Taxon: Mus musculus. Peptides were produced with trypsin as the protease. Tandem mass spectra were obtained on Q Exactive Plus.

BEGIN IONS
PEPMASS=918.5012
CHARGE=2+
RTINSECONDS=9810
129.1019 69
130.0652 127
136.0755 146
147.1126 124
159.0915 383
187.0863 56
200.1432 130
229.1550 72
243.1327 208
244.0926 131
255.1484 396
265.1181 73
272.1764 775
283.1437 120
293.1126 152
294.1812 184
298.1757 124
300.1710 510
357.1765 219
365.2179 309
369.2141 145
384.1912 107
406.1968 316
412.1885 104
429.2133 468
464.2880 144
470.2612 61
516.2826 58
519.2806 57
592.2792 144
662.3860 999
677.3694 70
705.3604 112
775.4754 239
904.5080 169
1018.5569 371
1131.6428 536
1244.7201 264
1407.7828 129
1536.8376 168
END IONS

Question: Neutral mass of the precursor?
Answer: By the relation M = (m/z − 1.00728) × 2, M is 1834.988 Da.

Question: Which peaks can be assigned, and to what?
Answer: 147.1126 -> y1, 294.1812 -> y2, 365.2179 -> y3, 464.2880 -> y4, 662.3860 -> y6, 775.4754 -> y7, 904.5080 -> y8, 1018.5569 -> y9, 1131.6428 -> y10, 1244.7201 -> y11, 1407.7828 -> y12, 1536.8376 -> y13, 300.1710 -> b2, 429.2133 -> b3, 592.2792 -> b4, 705.3604 -> b5, 129.1019 -> y1-H2O, 272.1764 -> a2, 677.3694 -> a5, 243.1327 -> LE internal, 244.0926 -> NE internal, 265.1181 -> EY-CO internal, 293.1126 -> EY internal, 298.1757 -> PTV internal, 357.1765 -> LNE internal, 369.2141 -> PTVA internal, 406.1968 -> LEY internal, 470.2612 -> LLNE internal, 516.2826 -> PTVAF internal, 519.2806 -> LEYL internal, 136.0755 -> imm(Y), 159.0915 -> imm(W)

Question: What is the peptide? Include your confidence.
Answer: WLEYLLNELPTVAFK
Chance of being right: 99%

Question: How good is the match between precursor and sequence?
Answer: The mass error is +0.5 ppm, as the calculated m/z is 918.5007.

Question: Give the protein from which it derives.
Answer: Guanine nucleotide-binding protein-like 3-like protein (Gnl3l, Q6PGG6), residues 179 to 193.

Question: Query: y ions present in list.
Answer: y1, y2, y3, y4, y6, y7, y8, y9, y10, y11, y12 and y13.